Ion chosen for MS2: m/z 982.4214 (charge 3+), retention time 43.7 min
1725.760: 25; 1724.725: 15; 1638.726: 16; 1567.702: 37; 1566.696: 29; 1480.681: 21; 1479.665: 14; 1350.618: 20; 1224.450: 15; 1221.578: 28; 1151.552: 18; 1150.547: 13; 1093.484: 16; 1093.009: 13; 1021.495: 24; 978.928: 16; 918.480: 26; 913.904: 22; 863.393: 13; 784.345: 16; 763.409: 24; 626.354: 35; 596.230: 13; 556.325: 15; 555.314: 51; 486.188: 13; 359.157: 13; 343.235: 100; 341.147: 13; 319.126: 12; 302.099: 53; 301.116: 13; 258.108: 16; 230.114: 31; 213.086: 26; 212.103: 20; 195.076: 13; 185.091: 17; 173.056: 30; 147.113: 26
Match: DGEQTTETQETSASEEAEEEHAPDPVK with an M+1 precursor
Posterior probability: 70%
Alternative assignments: DGEQTTETEETSASEEAEEEHAPDPVK - 20%
More than one peptide fits the precursor and some of the fragments.
Observed mass: 2944.242 Da (M+1 peak)
Marked peaks, assuming the first:
147.113 y1
173.056 b2
185.091 internal PD-CO
212.103 internal QT-H2O
213.086 internal PD
230.114 internal QT
258.108 internal EQ
302.099 b3
341.147 internal EQT-H2O
343.235 y3
359.157 internal EQT
555.314 y5
626.354 y6
763.409 y7
1021.495 y9
1150.547 y10
1151.552 y10 13C
1221.578 y11
1350.618 y12
1479.665 y13
1566.696 y14
1567.702 y14 13C

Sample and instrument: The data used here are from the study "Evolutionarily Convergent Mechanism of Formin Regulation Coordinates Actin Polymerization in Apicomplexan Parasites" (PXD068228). Sample from Toxoplasma gondii ME49. The sample: strain: ME49; extract: in-gel tryptic digest. Proteins were subjected to digestion with trypsin. Analysis was carried out on Orbitrap Eclipse.